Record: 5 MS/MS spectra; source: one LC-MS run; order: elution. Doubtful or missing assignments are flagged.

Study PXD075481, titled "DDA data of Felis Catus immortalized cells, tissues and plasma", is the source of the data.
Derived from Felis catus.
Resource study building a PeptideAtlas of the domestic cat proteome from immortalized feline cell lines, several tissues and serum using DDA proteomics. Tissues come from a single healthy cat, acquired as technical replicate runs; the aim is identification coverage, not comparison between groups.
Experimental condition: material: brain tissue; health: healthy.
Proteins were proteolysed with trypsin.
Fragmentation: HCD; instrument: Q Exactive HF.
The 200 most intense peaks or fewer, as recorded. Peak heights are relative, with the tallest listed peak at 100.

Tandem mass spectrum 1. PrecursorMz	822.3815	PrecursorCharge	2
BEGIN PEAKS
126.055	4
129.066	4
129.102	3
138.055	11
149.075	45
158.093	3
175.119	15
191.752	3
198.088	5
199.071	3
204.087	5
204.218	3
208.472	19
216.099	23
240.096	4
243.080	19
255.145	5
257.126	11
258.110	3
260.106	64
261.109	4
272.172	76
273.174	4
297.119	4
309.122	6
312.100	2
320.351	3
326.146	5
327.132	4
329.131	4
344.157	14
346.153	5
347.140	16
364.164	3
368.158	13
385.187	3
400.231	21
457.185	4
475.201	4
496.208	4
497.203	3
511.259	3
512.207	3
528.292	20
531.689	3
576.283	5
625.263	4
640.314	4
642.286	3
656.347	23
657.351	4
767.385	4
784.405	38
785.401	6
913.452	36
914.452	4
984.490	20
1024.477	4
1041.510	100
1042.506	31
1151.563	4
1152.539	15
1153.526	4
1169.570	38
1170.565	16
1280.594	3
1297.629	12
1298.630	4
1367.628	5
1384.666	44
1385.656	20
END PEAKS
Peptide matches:
1. MQSQQGAEQQQQPR [99%]
Formula: C64H106N24O25S
Precursor error: +0.2 ppm
Explained intensity: 80%
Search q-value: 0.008
Precursor neutral mass: 1642.748 Da
Residues the ladder does not order: M1-Q2
Marked peaks: [(1041.51, "y9"), (272.17, "y2"), (260.11, "b2"), (1384.67, "y12"), (1169.57, "y10"), (784.41, "y6"), (913.45, "y7"), (1042.51, "y9 13C"), (656.35, "y5"), (216.10, "internal QS"), (400.23, "y3"), (528.29, "y4"), (984.49, "y8"), (243.08, "b2-NH3"), (1170.57, "y10 13C"), (347.14, "b3"), (1152.54, "y10-NH3"), (175.12, "y1"), (344.16, "internal QSQ"), (1297.63, "y11"), (257.13, "internal QQ"), (785.40, "y6 13C"), (198.09, "internal QS-H2O"), (255.15, "y2-NH3"), (1367.63, "y12-NH3"), (576.28, "y10-H2O++"), (326.15, "internal QSQ-H2O"), (329.13, "b3-H2O"), (914.45, "y7 13C"), (457.19, "b4-H2O"), (657.35, "y5 13C"), (1151.56, "y10-H2O"), (475.20, "b4"), (273.17, "y2 13C"), (261.11, "b2 13C"), (1024.48, "y9-NH3"), (767.39, "y6-NH3"), (1298.63, "y11 13C"), (640.31, "y11-H2O++"), (129.07, "internal GA"), (385.19, "internal QQQ"), (1280.59, "y11-NH3"), (158.09, "y1-NH3"), (258.11, "internal EQ"), (511.26, "y4-NH3")]

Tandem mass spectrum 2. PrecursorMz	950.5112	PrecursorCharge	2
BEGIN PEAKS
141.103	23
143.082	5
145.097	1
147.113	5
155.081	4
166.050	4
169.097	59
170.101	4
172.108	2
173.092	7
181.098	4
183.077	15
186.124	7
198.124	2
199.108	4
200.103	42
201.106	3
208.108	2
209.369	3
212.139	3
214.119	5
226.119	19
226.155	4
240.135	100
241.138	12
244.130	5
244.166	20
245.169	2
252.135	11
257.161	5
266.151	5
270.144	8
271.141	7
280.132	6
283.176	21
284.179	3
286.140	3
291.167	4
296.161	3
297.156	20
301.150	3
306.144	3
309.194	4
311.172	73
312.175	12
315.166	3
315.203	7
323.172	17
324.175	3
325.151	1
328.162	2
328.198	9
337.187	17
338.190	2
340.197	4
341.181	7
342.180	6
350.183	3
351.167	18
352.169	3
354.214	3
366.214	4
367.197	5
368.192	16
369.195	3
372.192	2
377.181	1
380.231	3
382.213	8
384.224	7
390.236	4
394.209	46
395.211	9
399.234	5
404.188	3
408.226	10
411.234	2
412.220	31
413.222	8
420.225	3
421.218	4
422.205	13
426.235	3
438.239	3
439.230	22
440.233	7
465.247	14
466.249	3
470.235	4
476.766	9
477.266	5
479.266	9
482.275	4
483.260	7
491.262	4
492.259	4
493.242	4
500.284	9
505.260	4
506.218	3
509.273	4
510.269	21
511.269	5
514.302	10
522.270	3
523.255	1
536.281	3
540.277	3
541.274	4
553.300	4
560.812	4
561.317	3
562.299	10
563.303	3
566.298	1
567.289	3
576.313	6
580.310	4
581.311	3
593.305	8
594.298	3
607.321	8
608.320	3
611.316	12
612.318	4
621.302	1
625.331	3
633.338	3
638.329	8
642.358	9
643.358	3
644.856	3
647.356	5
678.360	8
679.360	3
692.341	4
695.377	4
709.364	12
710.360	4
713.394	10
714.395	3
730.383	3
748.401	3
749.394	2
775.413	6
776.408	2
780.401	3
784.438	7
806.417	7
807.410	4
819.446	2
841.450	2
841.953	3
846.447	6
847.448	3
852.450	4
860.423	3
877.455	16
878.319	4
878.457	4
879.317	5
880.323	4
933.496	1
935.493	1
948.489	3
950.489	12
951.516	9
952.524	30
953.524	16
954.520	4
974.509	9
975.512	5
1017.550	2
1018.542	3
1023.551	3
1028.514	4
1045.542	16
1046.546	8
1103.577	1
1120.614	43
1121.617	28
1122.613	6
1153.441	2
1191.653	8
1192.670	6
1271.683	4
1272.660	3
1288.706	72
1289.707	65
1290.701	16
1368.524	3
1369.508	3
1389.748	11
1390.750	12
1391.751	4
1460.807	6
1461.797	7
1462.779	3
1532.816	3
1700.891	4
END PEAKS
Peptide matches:
1. AQPAAATPAPAPAAAQAQAPK isolated at M+1 [99%]
Formula: C83H135N25O26
Explained intensity: 61%
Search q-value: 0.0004
Precursor neutral mass: 1899.008 Da (M+1 peak)
Residues the ladder does not order: A1-Q2, P12-A13, A17-Q18
Marked peaks: [(240.14, "internal PAA"), (311.17, "internal PAAA"), (1288.71, "y14"), (1289.71, "y14 13C"), (1120.61, "y12"), (200.10, "b2"), (412.22, "internal PAAAT"), (952.52, "y10"), (1121.62, "y12 13C"), (439.23, "b5"), (510.27, "b6"), (244.17, "y2"), (297.16, "b3"), (226.12, "internal AAT-H2O"), (351.17, "b4-NH3"), (337.19, "internal PAPA"), (368.19, "b4"), (953.52, "y10 13C"), (1290.70, "y14 13C2"), (183.08, "b2-NH3"), (422.21, "b5-NH3"), (241.14, "internal PAA 13C"), (1390.75, "y15 13C"), (312.18, "internal PAAA 13C"), (611.32, "b7"), (1389.75, "y15"), (252.14, "internal ATP-H2O"), (408.23, "internal PAPAA"), (713.39, "y7"), (514.30, "y5"), (476.77, "y10++"), (642.36, "y6"), (479.27, "internal PAPAAA"), (413.22, "internal PAAAT 13C"), (1191.65, "y13"), (593.31, "b7-H2O"), (270.14, "internal ATP"), (271.14, "internal AAQ"), (315.20, "y3"), (784.44, "y8"), (341.18, "internal AATP"), (440.23, "b5 13C"), (342.18, "internal AAAQ"), (1122.61, "y12 13C2"), (280.13, "b3-NH3"), (244.13, "internal AAT"), (266.15, "internal PAP"), (511.27, "b6 13C"), (147.11, "y1"), (477.27, "y10++ 13C"), (367.20, "internal TPAP"), (214.12, "internal AAA"), (954.52, "y10 13C2"), (1271.68, "y14-NH3"), (612.32, "b7 13C"), (482.28, "a6"), (493.24, "b6-NH3"), (560.81, "y12++"), (509.27, "internal PAAATP"), (492.26, "b6-H2O"), (421.22, "b5-H2O"), (1391.75, "y15 13C2"), (340.20, "a4"), (226.16, "y2-H2O"), (695.38, "y15++"), (352.17, "b4-NH3 13C"), (315.17, "internal AAAT"), (426.24, "y4-NH3"), (625.33, "y6-NH3"), (201.11, "b2 13C"), (643.36, "y6 13C"), (1023.55, "y11"), (714.40, "y7 13C"), (350.18, "b4-H2O"), (841.95, "y19-NH3++"), (561.32, "y12++ 13C"), (369.20, "b4 13C"), (644.86, "y14++"), (841.45, "y19-H2O++"), (411.23, "a5"), (245.17, "y2 13C"), (338.19, "internal PAPA 13C"), (172.11, "a2"), (328.16, "internal QAQ"), (935.49, "y10-NH3")]

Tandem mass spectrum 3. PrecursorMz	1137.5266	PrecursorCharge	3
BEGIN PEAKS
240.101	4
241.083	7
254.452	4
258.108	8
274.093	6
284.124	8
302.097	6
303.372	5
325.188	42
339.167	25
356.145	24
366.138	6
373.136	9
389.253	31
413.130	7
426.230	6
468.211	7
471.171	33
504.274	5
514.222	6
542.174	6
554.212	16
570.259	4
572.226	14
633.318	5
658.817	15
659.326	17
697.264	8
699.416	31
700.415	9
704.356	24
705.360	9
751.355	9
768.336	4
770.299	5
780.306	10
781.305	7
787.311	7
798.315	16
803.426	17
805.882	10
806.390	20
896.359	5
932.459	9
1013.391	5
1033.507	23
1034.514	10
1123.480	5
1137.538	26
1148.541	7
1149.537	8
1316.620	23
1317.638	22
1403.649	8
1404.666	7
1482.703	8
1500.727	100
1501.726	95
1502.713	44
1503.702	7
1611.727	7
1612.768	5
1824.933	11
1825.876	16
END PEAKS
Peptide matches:
1. EVQEDGEPEPEEDTPVQPSPADTEVAEDTLR isolated at M+2 [80%]
2. EVQEDGEPEPEEDTPVQ[Deamidated]PSPADTEVAEDTLR isolated at M+1 [5%]
Precursor neutral mass: 3409.558 Da (M+2 peak)
Marked peaks, taking the likeliest candidate: [(1500.73, "y14"), (1501.73, "y14 13C"), (325.19, "internal PVQ"), (471.17, "internal PEED"), (389.25, "y3"), (339.17, "b3-H2O"), (356.15, "internal EPE"), (704.36, "y6"), (1033.51, "y9"), (1316.62, "y12"), (806.39, "y15-NH3++"), (803.43, "y7"), (658.82, "y12++"), (1824.93, "y17"), (1034.51, "y9 13C"), (805.88, "y15-H2O++"), (705.36, "y6 13C"), (932.46, "y8"), (373.14, "internal QED"), (697.26, "internal PEPEED"), (284.12, "internal GEP"), (258.11, "internal QE"), (1149.54, "y10 13C"), (1482.70, "y14-H2O"), (1403.65, "y13"), (787.31, "b7"), (1148.54, "y10"), (1611.73, "y15-NH3"), (468.21, "b4-H2O"), (302.10, "internal EDG"), (1013.39, "b9"), (633.32, "y5"), (504.27, "y4")]

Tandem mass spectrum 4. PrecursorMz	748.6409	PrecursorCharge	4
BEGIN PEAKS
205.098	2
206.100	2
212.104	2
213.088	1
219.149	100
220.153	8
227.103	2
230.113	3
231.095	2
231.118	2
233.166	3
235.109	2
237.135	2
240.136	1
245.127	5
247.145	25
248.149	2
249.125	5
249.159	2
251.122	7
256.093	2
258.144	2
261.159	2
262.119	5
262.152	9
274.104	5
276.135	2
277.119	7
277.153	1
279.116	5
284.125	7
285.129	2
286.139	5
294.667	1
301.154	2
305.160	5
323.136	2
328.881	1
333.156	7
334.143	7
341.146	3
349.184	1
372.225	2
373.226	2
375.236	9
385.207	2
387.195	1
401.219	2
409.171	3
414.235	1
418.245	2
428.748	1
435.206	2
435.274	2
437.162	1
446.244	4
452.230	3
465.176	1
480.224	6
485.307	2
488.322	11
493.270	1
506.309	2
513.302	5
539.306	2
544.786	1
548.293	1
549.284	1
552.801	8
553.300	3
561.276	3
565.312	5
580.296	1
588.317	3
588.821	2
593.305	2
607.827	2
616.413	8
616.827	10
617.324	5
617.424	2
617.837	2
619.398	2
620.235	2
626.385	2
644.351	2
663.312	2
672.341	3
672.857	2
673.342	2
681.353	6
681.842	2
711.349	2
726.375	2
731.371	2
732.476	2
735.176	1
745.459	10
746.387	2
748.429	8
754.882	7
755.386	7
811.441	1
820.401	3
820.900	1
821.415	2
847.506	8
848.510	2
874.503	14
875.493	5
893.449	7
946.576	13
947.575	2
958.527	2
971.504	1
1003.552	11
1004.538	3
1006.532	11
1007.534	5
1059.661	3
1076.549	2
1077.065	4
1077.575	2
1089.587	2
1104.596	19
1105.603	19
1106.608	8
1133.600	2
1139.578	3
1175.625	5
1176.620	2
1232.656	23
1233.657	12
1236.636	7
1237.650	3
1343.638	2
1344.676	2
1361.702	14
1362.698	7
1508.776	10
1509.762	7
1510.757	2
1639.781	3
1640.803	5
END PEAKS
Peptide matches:
1. FVFGGAFLKGDIVMFEGATEEEKLLSR isolated at M+1 [99%]
Formula: C138H212N32O40S
Explained intensity: 70%
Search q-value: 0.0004
Precursor neutral mass: 2990.534 Da (M+1 peak)
Residues the ladder does not order: F1-V2, F3-F7, K9-D11, S26-R27
Marked peaks: [(219.15, "a2"), (247.15, "b2"), (1232.66, "y11"), (1105.60, "y9 13C"), (1104.60, "y9"), (1361.70, "y12"), (874.50, "y7"), (1233.66, "y11 13C"), (1003.55, "y8"), (1006.53, "b10-H2O"), (488.32, "y4"), (1508.78, "y13"), (616.83, "y11++"), (745.46, "y6"), (375.24, "y3"), (262.15, "y2"), (552.80, "y9++"), (616.41, "y5"), (220.15, "a2 13C"), (1106.61, "y9 13C2"), (755.39, "y13++ 13C"), (251.12, "internal MF-CO"), (333.16, "internal FGGA"), (277.12, "internal FE"), (1362.70, "y12 13C"), (754.88, "y13++"), (334.14, "internal FEG"), (681.35, "y12++"), (1175.63, "y10"), (617.32, "y11++ 13C"), (262.12, "internal FGG"), (245.13, "y2-NH3"), (279.12, "internal MF"), (1007.53, "b10-H2O 13C"), (286.14, "internal GDI"), (249.13, "internal FE-CO"), (553.30, "y9++ 13C"), (233.17, "internal FL-CO"), (1639.78, "y14"), (230.11, "internal GAT"), (672.34, "y12-H2O++"), (1139.58, "b11"), (588.32, "y10++"), (820.40, "y14++"), (561.28, "b6-H2O"), (231.12, "internal VM"), (1176.62, "y10 13C"), (385.21, "internal GDIV"), (607.83, "y11-H2O++"), (1076.55, "y19++"), (212.10, "internal GAT-H2O"), (276.14, "internal GAF"), (249.16, "y6+++"), (1344.68, "y12-NH3"), (205.10, "internal FG"), (248.15, "b2 13C"), (746.39, "y13-NH3++"), (588.82, "y10++ 13C"), (726.38, "b7"), (301.15, "internal KGD"), (261.16, "internal FL"), (258.14, "internal EK"), (580.30, "y15+++"), (820.90, "y14++ 13C"), (414.24, "internal LKGD"), (240.14, "internal EK-H2O"), (493.27, "y8-H2O++"), (428.75, "y7-H2O++")]

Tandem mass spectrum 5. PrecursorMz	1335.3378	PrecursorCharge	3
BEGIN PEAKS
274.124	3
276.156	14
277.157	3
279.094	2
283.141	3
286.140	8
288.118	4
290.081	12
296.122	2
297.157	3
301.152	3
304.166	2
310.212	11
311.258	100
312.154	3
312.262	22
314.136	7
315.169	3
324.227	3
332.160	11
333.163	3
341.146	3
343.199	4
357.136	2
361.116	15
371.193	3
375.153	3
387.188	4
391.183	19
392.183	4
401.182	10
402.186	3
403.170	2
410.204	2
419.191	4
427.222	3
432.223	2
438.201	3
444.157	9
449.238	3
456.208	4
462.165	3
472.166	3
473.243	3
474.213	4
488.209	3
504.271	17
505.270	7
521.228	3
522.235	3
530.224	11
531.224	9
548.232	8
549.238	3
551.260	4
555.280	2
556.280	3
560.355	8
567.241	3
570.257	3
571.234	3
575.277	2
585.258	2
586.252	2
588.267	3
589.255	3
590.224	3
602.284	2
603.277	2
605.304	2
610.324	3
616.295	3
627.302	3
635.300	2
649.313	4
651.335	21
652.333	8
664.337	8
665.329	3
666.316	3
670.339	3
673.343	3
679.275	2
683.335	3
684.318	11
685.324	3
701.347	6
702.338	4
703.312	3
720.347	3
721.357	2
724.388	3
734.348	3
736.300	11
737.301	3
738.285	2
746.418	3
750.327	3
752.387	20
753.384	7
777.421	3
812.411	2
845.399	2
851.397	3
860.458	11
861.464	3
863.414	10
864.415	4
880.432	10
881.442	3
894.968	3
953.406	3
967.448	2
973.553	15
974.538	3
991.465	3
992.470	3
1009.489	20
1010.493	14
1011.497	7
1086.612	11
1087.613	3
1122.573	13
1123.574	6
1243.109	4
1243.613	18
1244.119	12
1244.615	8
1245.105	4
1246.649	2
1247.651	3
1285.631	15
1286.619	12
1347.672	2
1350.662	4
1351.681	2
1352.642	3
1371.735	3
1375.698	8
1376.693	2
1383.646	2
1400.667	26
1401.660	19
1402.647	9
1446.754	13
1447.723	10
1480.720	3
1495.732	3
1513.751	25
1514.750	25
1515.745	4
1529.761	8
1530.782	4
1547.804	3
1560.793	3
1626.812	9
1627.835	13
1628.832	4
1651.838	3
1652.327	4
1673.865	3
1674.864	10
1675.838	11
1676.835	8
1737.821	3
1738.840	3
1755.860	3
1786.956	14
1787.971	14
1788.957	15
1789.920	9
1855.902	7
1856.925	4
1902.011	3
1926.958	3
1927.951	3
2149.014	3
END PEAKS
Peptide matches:
1. LNSTGEVPVLIHGEN[Deamidated]IIC[Carbamidomethyl]EATQIIDYLEQTFLDEK isolated at M+1 [70%]
2. LNSTGEVPVLIHGENIIC[Carbamidomethyl]EATQ[Deamidated]IIDYLEQTFLDEK isolated at M+1 [10%]
3. LNSTGEVPVLIHGENIIC[Carbamidomethyl]EATQIIDYLEQTFLDEK isolated at M+2 [5%]
Precursor neutral mass: 4002.992 Da (M+1 peak)
Marked peaks, taking the likeliest candidate: [(1400.67, "y11"), (1513.75, "y12"), (1514.75, "y12 13C"), (651.34, "y5"), (1009.49, "y8"), (752.39, "y6"), (1401.66, "y11 13C"), (391.18, "y3"), (504.27, "y4"), (1285.63, "y10"), (361.12, "internal C[Carbamidomethyl]EA"), (276.16, "y2"), (1010.49, "y8 13C"), (1122.57, "y9"), (1446.75, "b14"), (684.32, "b7-NH3"), (310.21, "internal PVL"), (1674.86, "b16"), (880.43, "y7"), (863.41, "y7-NH3"), (1626.81, "y13"), (560.36, "internal PVLIH"), (286.14, "internal GEV"), (652.33, "y5 13C"), (505.27, "internal IIDY"), (1855.90, "y15"), (1011.50, "y8 13C2"), (753.38, "y6 13C"), (1123.57, "y9 13C"), (701.35, "b7"), (864.42, "y7-NH3 13C"), (392.18, "internal IDY"), (1515.75, "y12 13C2"), (288.12, "internal TGE"), (387.19, "internal TGEV"), (1652.33, "y28++ 13C"), (456.21, "b5-NH3"), (343.20, "internal TQI"), (1350.66, "b25-H2O++"), (685.32, "b7-NH3 13C"), (473.24, "b5"), (283.14, "internal ATQ-H2O"), (315.17, "b3"), (683.34, "b7-H2O"), (1927.95, "y16 13C"), (297.16, "b3-H2O"), (521.23, "internal DYLE"), (277.16, "y2 13C"), (1651.84, "y28++"), (301.15, "internal ATQ"), (991.47, "y8-H2O"), (1926.96, "y16"), (462.17, "internal C[Carbamidomethyl]EAT"), (375.15, "internal STGE"), (522.24, "internal DYLE 13C"), (992.47, "y8-H2O 13C"), (1495.73, "y12-H2O"), (371.19, "internal LEQ"), (881.44, "y7 13C"), (602.28, "b6"), (1383.65, "y11-NH3"), (585.26, "b6-NH3")]